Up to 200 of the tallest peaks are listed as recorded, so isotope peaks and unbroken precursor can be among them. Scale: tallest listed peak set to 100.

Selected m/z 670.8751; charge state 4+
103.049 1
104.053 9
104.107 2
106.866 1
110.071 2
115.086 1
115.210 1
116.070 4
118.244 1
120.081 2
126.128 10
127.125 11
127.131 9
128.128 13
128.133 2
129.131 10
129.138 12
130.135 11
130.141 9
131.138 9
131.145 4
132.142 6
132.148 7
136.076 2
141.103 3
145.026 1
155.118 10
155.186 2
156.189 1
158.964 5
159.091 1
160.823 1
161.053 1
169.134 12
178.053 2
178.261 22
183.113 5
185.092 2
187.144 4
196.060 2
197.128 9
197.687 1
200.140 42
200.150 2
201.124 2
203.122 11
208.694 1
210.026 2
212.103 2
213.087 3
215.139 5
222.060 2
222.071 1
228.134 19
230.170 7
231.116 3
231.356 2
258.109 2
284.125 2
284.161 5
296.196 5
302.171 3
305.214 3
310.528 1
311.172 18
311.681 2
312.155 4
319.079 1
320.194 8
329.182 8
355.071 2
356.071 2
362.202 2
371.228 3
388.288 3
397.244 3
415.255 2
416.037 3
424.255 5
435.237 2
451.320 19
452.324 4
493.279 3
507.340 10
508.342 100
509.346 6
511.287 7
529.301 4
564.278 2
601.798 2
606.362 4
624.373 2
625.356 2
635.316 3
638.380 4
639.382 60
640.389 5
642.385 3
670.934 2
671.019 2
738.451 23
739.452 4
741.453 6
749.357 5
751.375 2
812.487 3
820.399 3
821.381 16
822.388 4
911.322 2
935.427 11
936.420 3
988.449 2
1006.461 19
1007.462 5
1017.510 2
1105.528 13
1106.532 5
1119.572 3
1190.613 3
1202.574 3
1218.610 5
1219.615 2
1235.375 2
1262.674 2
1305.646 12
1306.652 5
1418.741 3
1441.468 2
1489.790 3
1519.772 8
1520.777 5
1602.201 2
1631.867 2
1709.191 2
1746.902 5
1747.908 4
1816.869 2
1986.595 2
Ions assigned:
451.32,y1+ +K(tmtpro)
508.34,y2+ +G
639.38,y3+ +M
320.19,y3++
738.45,y4+ +V
228.13,b2+ +NI
329.18,b3+ +T
529.30,b5+ +LS
642.39,b6+ +L
741.45,b7+ +V
812.49,b8+ +A
1489.79,b14+
1631.87,b16+ +AA
1746.90,b17+ +D
311.68,y3-NH3++
311.17,b3-H2O+
312.16,b3-NH3+
424.26,b4-H2O+
511.29,b5-H2O+
624.37,b6-H2O+
625.36,b6-NH3+
200.14,a2+
169.13,int. PV-CO
183.11,int. LS-H2O
185.09,int. PS
187.14,int. IT-CO
197.13,int. PV
201.12,int. LS
203.12,int. VM-CO
212.10,int. NP
213.09,int. DP
215.14,int. IT
231.12,int. VM
258.11,int. AAD
284.13,int. ADP
284.16,int. TLS-H2O
296.20,int. PVV
302.17,int. TLS
371.23,int. SLVA
415.26,int. ITLS
435.24,int. PSHL
564.28,int. PSHLE
635.32,int. PSHLEA
104.05,imm(M)
110.07,imm(H)
305.21,cleaved tag
126.13,tag reporter
127.13,tag reporter
127.13,tag reporter
128.13,tag reporter
128.13,tag reporter
129.13,tag reporter
129.14,tag reporter
130.14,tag reporter
130.14,tag reporter
131.14,tag reporter
131.15,tag reporter
132.14,tag reporter
132.15,tag reporter
452.32,y1+ iso1
509.35,y2+ iso1
640.39,y3+ iso1
739.45,y4+ iso1
1747.91,b17+ iso1
Candidate sequences:
#1 NITLSLVANPSHLEAADPVVMGK(tmtpro) (99%)
PTMs: a TMTpro tag on K23
Chemical formula: C112[13C]7H199N29[15N]2O36S
Theoretical neutral mass: 2679.4590 Da
Precursor error: +4.6 ppm
Matched intensity: 67%
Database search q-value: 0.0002
Protein match: 2-oxoglutarate dehydrogenase complex component E1 (Ogdh, Q60597)
Organism: Mus musculus
Observed mass: 2679.471 Da

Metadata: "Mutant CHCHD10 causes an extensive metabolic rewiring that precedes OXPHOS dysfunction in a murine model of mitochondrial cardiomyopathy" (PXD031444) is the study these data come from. Sample: Mus musculus. Conditions of this sample: material: heart. Protease: trypsin. Spectra from Orbitrap Fusion Lumos, fragmentation method HCD.